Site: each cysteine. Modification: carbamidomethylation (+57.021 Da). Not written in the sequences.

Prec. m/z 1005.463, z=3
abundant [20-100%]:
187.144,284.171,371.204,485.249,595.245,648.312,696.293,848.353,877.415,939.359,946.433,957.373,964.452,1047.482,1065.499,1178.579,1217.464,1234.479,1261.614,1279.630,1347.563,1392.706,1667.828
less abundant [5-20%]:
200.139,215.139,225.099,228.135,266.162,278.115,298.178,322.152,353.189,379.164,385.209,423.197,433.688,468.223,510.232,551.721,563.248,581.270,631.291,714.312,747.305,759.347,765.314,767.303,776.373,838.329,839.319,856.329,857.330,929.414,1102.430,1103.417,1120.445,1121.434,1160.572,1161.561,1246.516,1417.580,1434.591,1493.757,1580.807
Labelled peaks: y2 +HK at 284.171 | y3 +S at 371.204 | y4 +N at 485.249 | y5 +Y at 648.312 | y6 +Q at 776.373 | y7 +T at 877.415 | y8 +S at 964.452 | y9 +T at 1065.499 | y10 +L at 1178.579 | y11 +T at 1279.630 | y12 +L at 1392.706 | y13 +T at 1493.757 | y14 +S at 1580.807 | y15 +S at 1667.828 | b4 at 423.197 | b5 +S at 510.232 | b6 +A at 581.270 | b7 +D at 696.293 | b8 +C at 856.329 | b9 +T at 957.373 | b10 +Y at 1120.445 | b11 +N at 1234.479 | b12 +L at 1347.563 | b13 +S at 1434.591 | y2-H2O at 266.162 | y3-H2O at 353.189 | y4-NH3 at 468.223 | y5-NH3 at 631.291 | y6-NH3 at 759.347 | y8-H2O at 946.433 | y9-H2O at 1047.482 | y10-H2O at 1160.572 | y10-NH3 at 1161.561 | y11-H2O at 1261.614 | b6-H2O at 563.248 | b8-H2O at 838.329 | b9-H2O at 939.359 | b10-H2O at 1102.430 | b10-NH3 at 1103.417 | b11-NH3 at 1217.464 | b13-NH3 at 1417.580 | internal TL-CO at 187.144 | internal NL-CO at 200.139 | internal TL at 215.139 | internal SH at 225.099 | internal NL at 228.135 | internal YN at 278.115 | internal TYN at 379.164 | b8 isotope at 857.330
Rank 1: T[Dehydrated]PQNSADCTYNLSSTLTLTSTQYNSHK
Confidence in the match: very low
Next best: PT[Dehydrated]QNSADCTYNLSSTLTLTSTQYNSHK (very low); TPQNS[Dehydrated]ADCTYNLSSTLTLTSTQYNSHK (very low); TPQNSAD[Dehydrated]CTYNLSSTLTLTSTQYNSHK (very low)
Measured neutral mass: 3013.367 Da

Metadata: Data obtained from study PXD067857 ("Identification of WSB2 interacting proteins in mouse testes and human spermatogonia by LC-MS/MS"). The study's record names Homo sapiens and Mus musculus. Sample conditions: material: testis lysate; treatment: anti-WSB2 pull-down. Digestion protease: trypsin. Instrument of acquisition: Orbitrap Fusion Lumos. These are deconvoluted peaks, so an ion of higher charge, the precursor included, can appear at its 1+ m/z.